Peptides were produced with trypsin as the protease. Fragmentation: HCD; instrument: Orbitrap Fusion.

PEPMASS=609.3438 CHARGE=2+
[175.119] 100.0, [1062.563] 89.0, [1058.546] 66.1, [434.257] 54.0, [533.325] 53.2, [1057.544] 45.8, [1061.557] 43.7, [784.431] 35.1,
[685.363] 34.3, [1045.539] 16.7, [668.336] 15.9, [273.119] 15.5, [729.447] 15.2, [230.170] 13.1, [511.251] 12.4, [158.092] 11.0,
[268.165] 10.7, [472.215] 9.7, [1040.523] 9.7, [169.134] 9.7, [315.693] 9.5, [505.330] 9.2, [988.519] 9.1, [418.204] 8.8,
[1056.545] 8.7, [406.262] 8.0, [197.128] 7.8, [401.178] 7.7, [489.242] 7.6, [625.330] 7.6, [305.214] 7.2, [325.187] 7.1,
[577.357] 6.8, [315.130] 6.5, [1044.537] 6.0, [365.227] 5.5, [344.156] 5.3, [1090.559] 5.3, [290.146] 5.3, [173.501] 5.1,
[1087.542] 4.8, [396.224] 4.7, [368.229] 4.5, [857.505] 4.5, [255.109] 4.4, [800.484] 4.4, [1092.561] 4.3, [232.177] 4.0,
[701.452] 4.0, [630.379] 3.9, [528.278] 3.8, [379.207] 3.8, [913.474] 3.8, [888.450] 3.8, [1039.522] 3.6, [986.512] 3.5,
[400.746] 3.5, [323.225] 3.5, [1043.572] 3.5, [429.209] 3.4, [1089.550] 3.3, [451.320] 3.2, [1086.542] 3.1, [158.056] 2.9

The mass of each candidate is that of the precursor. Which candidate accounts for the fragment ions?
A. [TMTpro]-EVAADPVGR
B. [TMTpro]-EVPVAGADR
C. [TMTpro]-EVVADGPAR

B ([TMTpro]-EVPVAGADR). Ion matches (b and y): 6 for A, 13 for B and 6 for C.

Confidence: 0.99
Peak labels:
  158.092 y1-NH3
  169.134 int(VP-CO)
  175.119 y1
  197.128 int(VP)
  268.165 int(PVA)
  273.119 y2-NH3
  290.146 y2
  305.214 whole tag
  315.130 int(AGAD)
  325.187 int(PVAG)
  344.156 y3-NH3
  396.224 int(PVAGA)
  401.178 y4-NH3
  406.262 a1
  418.204 y4
  434.257 b1
  472.215 y5-NH3
  489.242 y5
  505.330 a2
  511.251 int(PVAGAD)
  533.325 b2
  630.379 b3
  668.336 y7-NH3
  685.363 y7
  701.452 a4
  729.447 b4
  784.431 y8
  800.484 b5
  857.505 b6
  1043.572 b8